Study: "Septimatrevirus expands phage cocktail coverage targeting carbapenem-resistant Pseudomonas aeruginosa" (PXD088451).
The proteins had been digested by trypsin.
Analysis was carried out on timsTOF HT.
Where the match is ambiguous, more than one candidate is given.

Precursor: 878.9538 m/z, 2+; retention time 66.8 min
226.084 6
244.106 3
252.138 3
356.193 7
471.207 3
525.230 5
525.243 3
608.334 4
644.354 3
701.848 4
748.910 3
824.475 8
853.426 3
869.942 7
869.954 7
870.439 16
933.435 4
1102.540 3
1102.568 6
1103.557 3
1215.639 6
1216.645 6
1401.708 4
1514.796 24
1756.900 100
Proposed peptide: NQLN[+0.9840]ALYDSLNVVHR
Confidence in the match: 85%
Other possibilities: nothing close
Molecular formula: C76H121N23O25
Measured neutral mass: 1755.893 Da
Order not shown by the fragments: N1-Q2, N4-A5, Y7-D8, S9-R15
Fragment ions:
m/z 824.475: y7
m/z 1102.568: y9
m/z 1215.639: y10
m/z 608.334: y10 2+
m/z 1401.708: y12
m/z 1514.796: y13
m/z 356.193: b3
m/z 933.435: b8
m/z 748.910: y13-H2O 2+
m/z 226.084: b2-NH3
m/z 525.230: b5-NH3
m/z 869.942: precursor-H2O 2+
m/z 870.439: precursor-NH3 2+
m/z 1756.900: precursor
m/z 1216.645: y10 M+1